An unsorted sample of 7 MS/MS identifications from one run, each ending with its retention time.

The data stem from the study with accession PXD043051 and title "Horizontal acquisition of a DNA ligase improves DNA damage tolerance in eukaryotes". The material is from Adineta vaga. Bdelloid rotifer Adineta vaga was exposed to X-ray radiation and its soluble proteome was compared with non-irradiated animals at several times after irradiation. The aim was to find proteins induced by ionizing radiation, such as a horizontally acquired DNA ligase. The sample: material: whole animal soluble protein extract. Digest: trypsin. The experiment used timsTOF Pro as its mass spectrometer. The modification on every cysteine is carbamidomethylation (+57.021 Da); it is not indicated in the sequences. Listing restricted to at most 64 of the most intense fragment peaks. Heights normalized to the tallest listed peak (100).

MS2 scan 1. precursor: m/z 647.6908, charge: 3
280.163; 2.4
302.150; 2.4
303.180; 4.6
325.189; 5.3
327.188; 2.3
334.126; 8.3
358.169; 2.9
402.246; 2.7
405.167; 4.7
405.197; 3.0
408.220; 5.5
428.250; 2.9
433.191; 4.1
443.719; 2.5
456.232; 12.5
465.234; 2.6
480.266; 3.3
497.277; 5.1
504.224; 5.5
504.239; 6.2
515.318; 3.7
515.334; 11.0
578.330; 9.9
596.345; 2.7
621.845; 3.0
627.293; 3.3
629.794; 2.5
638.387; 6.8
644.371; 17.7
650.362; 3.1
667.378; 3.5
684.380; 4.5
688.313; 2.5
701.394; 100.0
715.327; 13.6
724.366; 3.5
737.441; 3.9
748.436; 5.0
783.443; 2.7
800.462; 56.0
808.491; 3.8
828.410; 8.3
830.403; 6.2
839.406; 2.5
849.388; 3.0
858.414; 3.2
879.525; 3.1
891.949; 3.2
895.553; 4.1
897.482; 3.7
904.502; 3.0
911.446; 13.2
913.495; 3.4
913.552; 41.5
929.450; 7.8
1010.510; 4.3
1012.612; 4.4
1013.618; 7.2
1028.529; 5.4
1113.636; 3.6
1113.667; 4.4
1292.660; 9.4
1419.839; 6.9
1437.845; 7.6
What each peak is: 303.180 y(3), 402.246 y(4), 515.334 y(5), 644.371 y(6), 701.394 y(7), 800.462 y(8), 913.552 y(9), 1012.612 y(10), 1113.667 y(11), 1437.845 y(14), 334.126 b(3), 433.191 b(4), 504.224 b(5), 715.327 b(7), 828.410 b(8), 929.450 b(9), 1028.529 b(10), 684.380 y(7)-17, 783.443 y(8)-17, 895.553 y(9)-18, 1419.839 y(14)-18, 911.446 b(9)-18, 1010.510 b(10)-18, 405.197 a(4), 325.189 int(PNL), 428.250 int(NLTV), 638.387 int(PNLTVL)
Peptide matches:
1. MMAVAPNLTVLVGELVGAR [secure, 99%]
RT: 97.9 min

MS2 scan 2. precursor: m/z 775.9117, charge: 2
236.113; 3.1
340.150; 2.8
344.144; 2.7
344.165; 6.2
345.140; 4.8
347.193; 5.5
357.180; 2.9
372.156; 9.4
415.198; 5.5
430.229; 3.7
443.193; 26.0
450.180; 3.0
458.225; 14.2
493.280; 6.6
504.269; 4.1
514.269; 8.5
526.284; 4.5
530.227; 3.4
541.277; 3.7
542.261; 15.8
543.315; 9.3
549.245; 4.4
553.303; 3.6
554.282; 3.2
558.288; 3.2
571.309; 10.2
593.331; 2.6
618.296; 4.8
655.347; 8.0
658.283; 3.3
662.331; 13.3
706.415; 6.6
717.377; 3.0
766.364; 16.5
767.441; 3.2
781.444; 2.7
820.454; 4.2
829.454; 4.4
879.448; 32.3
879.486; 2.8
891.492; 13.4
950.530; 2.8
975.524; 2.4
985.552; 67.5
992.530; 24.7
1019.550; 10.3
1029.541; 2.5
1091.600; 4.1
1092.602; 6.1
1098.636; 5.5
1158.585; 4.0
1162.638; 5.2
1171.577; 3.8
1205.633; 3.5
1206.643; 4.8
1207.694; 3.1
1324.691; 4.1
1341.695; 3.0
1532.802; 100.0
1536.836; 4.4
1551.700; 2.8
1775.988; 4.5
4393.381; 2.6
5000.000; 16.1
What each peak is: 504.269 y(4), 766.364 y(6), 879.448 y(7), 992.530 y(8), 1091.600 y(9), 1162.638 y(10), 372.156 b(3)-17, 443.193 b(4)-17, 541.277 b(5)-18, 542.261 b(5)-17, 655.347 b(6)-17, 767.441 b(7)-18, 1029.541 b(9)-18, 1158.585 b(10)-18, 344.144 int(DEV)
Peptide matches:
1. QPYAVILFDEVEK [secure, 99%]
RT: 76.6 min

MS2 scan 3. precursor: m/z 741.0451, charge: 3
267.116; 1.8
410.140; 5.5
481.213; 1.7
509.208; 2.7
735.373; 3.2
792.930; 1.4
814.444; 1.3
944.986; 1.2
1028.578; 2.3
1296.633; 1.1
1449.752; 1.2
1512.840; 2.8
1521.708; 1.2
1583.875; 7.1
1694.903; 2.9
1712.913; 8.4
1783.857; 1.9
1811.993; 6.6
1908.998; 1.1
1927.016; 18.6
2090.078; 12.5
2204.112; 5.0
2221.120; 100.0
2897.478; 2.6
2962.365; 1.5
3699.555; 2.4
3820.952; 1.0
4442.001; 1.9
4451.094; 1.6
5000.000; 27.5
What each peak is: 814.444 y(7), 1028.578 y(9), 1512.840 y(13), 1583.875 y(14), 1712.913 y(15), 1811.993 y(16), 1927.016 y(17), 2090.078 y(18), 410.140 b(3), 509.208 b(4), 944.986 b(16)^2, 1694.903 y(15)-18, 1908.998 y(17)-18, 267.116 a(2), 481.213 a(4), 735.373 p-17^3, 2221.120 p
Peptide matches:
1. MYDVEAEKINTLIRPDGEK [secure, 99%]
RT: 54.1 min

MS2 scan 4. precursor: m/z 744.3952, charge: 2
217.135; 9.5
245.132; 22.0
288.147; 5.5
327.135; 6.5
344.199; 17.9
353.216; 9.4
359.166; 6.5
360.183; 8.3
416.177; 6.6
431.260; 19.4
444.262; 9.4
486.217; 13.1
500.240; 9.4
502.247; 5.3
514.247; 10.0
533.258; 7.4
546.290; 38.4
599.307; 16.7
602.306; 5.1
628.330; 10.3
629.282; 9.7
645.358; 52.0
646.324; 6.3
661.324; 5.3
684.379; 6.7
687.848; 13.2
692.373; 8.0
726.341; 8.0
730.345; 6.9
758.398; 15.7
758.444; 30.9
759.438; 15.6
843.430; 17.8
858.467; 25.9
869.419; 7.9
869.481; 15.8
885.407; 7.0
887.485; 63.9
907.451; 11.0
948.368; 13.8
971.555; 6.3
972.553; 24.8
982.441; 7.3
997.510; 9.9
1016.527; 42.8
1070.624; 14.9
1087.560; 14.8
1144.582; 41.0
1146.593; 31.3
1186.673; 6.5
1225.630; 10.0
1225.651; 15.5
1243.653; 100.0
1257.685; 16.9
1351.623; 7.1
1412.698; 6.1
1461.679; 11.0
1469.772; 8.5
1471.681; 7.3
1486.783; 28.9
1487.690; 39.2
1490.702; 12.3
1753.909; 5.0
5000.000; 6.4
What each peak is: 431.260 y(4), 546.290 y(5), 645.358 y(6), 758.444 y(7), 887.485 y(8), 1016.527 y(9), 1087.560 y(10), 1144.582 y(11), 1243.653 y(12), 687.848 y(13)^2, 245.132 b(2), 344.199 b(3), 730.345 b(7), 843.430 b(8), 628.330 y(6)-17, 869.481 y(8)-18, 1225.651 y(12)-18, 217.135 a(2)
Peptide matches:
1. LMVGAEEIVDGNLK [secure, 99%]
RT: 62.4 min

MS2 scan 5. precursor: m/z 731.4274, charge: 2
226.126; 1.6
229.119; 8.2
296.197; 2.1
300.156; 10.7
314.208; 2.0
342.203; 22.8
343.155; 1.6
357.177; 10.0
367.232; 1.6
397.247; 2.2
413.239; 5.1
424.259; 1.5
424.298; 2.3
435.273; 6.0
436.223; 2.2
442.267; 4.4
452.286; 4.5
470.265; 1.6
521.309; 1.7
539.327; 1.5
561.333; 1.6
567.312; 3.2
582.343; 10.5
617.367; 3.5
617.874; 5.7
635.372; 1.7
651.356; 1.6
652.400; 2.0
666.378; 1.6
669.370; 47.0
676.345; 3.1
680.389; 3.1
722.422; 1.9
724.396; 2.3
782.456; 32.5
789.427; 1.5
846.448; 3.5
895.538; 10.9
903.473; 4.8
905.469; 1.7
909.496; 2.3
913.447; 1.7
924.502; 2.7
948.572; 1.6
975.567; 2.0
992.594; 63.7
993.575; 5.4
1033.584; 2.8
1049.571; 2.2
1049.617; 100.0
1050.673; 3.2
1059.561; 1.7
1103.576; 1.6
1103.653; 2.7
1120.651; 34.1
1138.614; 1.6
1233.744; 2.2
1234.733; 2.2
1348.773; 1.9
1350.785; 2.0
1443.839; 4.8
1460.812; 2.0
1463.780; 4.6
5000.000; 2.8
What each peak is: 435.273 y(3), 582.343 y(4), 669.370 y(5), 782.456 y(6), 895.538 y(7), 992.594 y(8), 1049.617 y(9), 1120.651 y(10), 1233.744 y(11), 617.367 y(11)^2, 1348.773 y(12), 229.119 b(2), 342.203 b(3), 413.239 b(4), 470.265 b(5), 567.312 b(6), 680.389 b(7), 651.356 y(5)-18, 975.567 y(8)-17, 666.378 y(12)-17^2, 314.208 a(3), 442.267 a(5), 652.400 a(7), 722.422 p-18^2, 300.156 int(DLA), 357.177 int(DLAG)
Peptide matches:
1. LDLAGPLLSFLFR [secure, 99%]
RT: 100.3 min

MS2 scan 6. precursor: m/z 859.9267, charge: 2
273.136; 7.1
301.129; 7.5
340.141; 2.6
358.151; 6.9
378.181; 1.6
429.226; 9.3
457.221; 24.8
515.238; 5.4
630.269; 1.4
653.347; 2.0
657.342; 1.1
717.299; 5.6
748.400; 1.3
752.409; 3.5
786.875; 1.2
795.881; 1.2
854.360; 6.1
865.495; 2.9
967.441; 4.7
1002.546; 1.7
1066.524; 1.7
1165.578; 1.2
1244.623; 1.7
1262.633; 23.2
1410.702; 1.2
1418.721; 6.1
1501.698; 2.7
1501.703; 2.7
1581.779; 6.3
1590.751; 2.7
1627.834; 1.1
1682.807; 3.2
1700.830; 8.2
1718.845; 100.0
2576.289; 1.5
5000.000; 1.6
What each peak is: 378.181 y(3), 515.238 y(4), 630.269 y(5), 717.299 y(6), 854.360 y(7), 967.441 y(8), 1165.578 y(10), 1262.633 y(11), 1418.721 y(13), 1581.779 y(14), 301.129 b(2), 358.151 b(3), 457.221 b(4), 653.347 b(6), 752.409 b(7), 865.495 b(8), 1002.546 b(9), 1501.703 b(13), 786.875 b(14)^2, 1244.623 y(11)-18, 340.141 b(3)-18, 273.136 a(2), 429.226 a(4), 1718.845 p
Peptide matches:
1. HYGVPVVLHSDHCAK [secure, 99%]
RT: 21.1 min

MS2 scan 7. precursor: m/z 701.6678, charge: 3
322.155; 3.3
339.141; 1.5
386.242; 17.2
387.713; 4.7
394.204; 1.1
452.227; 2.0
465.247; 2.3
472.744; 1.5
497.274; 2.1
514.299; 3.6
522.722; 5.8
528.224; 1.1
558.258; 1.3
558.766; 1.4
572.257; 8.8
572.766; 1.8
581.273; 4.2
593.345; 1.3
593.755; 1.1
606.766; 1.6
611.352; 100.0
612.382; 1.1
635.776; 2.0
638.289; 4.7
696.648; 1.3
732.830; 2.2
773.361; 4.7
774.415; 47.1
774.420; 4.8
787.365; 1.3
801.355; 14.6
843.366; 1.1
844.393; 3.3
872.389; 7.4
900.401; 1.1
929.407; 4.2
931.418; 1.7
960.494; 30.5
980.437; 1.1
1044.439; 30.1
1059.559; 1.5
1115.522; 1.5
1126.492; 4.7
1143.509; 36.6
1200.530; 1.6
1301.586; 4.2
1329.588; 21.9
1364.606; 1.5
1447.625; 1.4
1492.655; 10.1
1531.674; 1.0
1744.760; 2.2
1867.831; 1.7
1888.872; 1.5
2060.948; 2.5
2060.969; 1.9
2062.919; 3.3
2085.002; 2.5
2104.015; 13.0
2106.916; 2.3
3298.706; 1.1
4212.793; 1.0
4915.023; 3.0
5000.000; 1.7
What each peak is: 386.242 y(4), 514.299 y(5), 611.352 y(6), 774.415 y(7), 387.713 y(7)^2, 960.494 y(8), 1059.559 y(9), 339.141 b(3), 452.227 b(4), 581.273 b(5), 638.289 b(6), 801.355 b(7), 872.389 b(8), 929.407 b(9), 1044.439 b(10), 522.722 b(10)^2, 1143.509 b(11), 572.257 b(11)^2, 1329.588 b(12), 1492.655 b(13), 497.274 y(5)-17, 1126.492 b(11)-17, 1867.831 b(17)-18, 773.361 a(7), 844.393 a(8), 1301.586 a(12), 465.247 int(PQPAA)
Peptide matches:
1. SNHIEGYAGDVWYPQPAAK [secure, 99%]
RT: 49.4 min